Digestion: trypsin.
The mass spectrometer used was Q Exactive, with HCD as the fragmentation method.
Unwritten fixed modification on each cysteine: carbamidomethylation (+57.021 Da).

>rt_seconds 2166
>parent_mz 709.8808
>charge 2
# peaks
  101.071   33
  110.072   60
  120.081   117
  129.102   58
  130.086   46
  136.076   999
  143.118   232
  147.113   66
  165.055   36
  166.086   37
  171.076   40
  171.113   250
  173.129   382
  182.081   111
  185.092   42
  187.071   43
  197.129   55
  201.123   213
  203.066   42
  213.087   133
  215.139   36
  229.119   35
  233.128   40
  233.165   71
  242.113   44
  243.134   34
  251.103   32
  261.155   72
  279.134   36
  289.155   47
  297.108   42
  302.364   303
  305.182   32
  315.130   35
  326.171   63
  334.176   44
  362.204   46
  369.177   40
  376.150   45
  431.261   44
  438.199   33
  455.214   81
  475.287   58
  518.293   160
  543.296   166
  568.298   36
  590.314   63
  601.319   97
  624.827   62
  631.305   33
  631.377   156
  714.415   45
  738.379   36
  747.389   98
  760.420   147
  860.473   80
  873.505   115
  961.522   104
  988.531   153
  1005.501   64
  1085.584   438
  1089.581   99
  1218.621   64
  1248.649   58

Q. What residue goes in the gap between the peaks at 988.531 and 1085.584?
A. The gap amounts to 97.053; the matching residue is proline (P) at residue mass 97.053.

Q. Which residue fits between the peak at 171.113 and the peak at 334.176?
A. The gap comes to 163.063. The residue that fits is tyrosine (Y), residue mass 163.063.

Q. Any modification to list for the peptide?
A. Nope.

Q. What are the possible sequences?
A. AVYPDLEISGIGGK
Confidence in the match: almost certain

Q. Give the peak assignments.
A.
147.113 → y_1
261.155 → y_3
431.261 → y_5
518.293 → y_6
631.377 → y_7
760.420 → y_8
873.505 → y_9
988.531 → y_10
1085.584 → y_11
543.296 → y_11++
1248.649 → y_12
624.827 → y_12++
171.113 → b_2
334.176 → b_3
129.102 → y_1-H2O
130.086 → y_1-NH3
143.118 → a_2
173.129 → int IS-CO
185.092 → int PD-CO
201.123 → int IS
213.087 → int PD
215.139 → int LE-CO
229.119 → int DL
243.134 → int LE
326.171 → int PDL
376.150 → int YPD
455.214 → int PDLE
568.298 → int PDLEI
136.076 → imm. Y

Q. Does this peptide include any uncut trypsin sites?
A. Zero.

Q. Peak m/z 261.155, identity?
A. m/z 261.155 is due to y_3, that is, the last 3 residues (GGK), charge 1+.

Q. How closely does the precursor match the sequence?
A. Using the theoretical m/z of 709.8799, one obtains an error of +1.2 ppm.